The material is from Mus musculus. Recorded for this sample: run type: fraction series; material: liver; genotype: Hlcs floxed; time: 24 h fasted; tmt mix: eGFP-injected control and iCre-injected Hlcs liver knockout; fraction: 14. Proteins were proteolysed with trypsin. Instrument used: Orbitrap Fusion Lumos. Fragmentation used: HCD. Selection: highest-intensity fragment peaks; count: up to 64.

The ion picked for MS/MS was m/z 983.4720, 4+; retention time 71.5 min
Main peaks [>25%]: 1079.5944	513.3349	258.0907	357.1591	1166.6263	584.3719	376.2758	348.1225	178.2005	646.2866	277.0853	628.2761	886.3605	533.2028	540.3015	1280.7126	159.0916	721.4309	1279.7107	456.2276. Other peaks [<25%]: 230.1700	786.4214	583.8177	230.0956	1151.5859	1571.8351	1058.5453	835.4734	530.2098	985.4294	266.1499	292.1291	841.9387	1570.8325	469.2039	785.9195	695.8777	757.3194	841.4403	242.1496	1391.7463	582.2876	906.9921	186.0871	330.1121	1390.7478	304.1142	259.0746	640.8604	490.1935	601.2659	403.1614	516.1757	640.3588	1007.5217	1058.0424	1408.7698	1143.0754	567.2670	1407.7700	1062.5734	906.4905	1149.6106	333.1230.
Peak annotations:
immonium W: 159.0916
b2: 186.0871
PC[Carbamidomethyl]-CO internal: 230.0956
cleaved tag: 230.1700
IQ internal: 242.1496
PC[Carbamidomethyl] internal: 258.0907
M[Oxidation]E-H2O internal: 259.0746
M[Oxidation]E internal: 277.0853
QY internal: 292.1291
TSD internal: 304.1142
M[Oxidation]EA-H2O internal: 330.1121
b3: 333.1230
M[Oxidation]EA internal: 348.1225
PC[Carbamidomethyl]V internal: 357.1591
y1: 376.2758
PC[Carbamidomethyl]VV internal: 456.2276
b5-CH4SO: 469.2039
WTSD internal: 490.1935
y2: 513.3349
b5-NH3: 516.1757
b5: 533.2028
y7 2+: 540.3015
PFNHA internal: 567.2670
b6-CH4SO: 582.2876
y8 2+: 583.8177
y3: 584.3719
b6-H2O: 628.2761
y9 2+: 640.3588
y9 2+ isotope: 640.8604
b6: 646.2866
y10-NH3 2+: 695.8777
y4: 721.4309
y11 2+: 785.9195
y11 2+ isotope: 786.4214
y5: 835.4734
y12-NH3 2+: 841.4403
y12-NH3 2+ isotope: 841.9387
y13 2+: 906.4905
y13 2+ isotope: 906.9921
y15 2+: 1007.5217
y16 2+: 1058.0424
y16 2+ isotope: 1058.5453
y7-NH3: 1062.5734
y7: 1079.5944
y8-NH3: 1149.6106
y8: 1166.6263
y9: 1279.7107
y9 isotope: 1280.7126
y10-NH3: 1390.7478
y10-NH3 isotope: 1391.7463
y10: 1407.7700
y10 isotope: 1408.7698
y11: 1570.8325
y11 isotope: 1571.8351
Candidate: GQM[Oxidation]EAIPC[Carbamidomethyl]VVGDEEVWTSDIQYQLSPFNHAHK[TMT6plex]
Confidence: 99%
Formula: C170[13C]4H261N44[15N]O55S2 | Calculated monoisotopic mass: 3929.8556 Da | Share of listed intensity explained: 87% | Backbone bonds with an ion: 17 of 31 | Protein: Delta-1-pyrroline-5-carboxylate dehydrogenase, mitochondrial (Aldh4a1, Q8CHT0) | Location: 58-89 | Measured neutral mass: 3929.859 Da | Stretches of unproven order: G1-Q2, E4-A5, P7-W16, S18-D19, I20-Q21, P26-F27